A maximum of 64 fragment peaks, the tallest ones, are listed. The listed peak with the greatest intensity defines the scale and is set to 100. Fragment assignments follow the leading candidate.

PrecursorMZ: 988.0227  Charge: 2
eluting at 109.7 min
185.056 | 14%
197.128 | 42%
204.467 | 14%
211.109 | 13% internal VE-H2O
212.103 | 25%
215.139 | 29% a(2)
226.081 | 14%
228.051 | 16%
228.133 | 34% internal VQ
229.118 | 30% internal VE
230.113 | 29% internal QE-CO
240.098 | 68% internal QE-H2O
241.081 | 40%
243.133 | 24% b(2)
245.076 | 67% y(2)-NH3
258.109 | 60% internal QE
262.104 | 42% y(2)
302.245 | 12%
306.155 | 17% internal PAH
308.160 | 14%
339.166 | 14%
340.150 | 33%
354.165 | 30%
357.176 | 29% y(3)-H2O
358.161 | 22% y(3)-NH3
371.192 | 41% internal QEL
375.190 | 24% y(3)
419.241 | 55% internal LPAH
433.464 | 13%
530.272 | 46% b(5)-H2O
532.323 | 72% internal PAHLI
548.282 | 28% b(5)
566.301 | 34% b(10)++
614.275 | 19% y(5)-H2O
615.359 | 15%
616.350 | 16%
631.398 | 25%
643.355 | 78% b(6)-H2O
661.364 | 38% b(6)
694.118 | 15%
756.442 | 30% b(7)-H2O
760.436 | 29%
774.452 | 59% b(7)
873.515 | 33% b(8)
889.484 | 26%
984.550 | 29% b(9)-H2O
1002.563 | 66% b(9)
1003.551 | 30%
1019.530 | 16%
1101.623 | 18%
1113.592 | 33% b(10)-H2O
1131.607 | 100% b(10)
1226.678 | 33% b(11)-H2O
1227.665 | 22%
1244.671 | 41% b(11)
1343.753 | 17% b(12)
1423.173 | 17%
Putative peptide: ELPAHLIVEELVQELNE (confidence 99%)
Modifications: none; Bond coverage: 11 of 16; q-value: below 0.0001; Source protein: Probable nitronate monooxygenase (BG04_2596, A0A0B6AMP9); Protein positions: 321-337; Taxon: Priestia megaterium; Observed mass: 1974.031 Da; Residues whose order the peaks leave open: E1-L2, P3-H5, Q13-E14, N16-E17

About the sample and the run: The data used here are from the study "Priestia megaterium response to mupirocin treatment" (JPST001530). The sample was sourced from Priestia megaterium NBRC 15308 = ATCC 14581. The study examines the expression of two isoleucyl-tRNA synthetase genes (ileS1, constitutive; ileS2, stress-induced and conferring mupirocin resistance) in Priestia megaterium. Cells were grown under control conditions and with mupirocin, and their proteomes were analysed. Sample conditions: strain: NBRC 15308 (ATCC 14581). Proteolytic enzyme: trypsin. Data were collected on Q Exactive.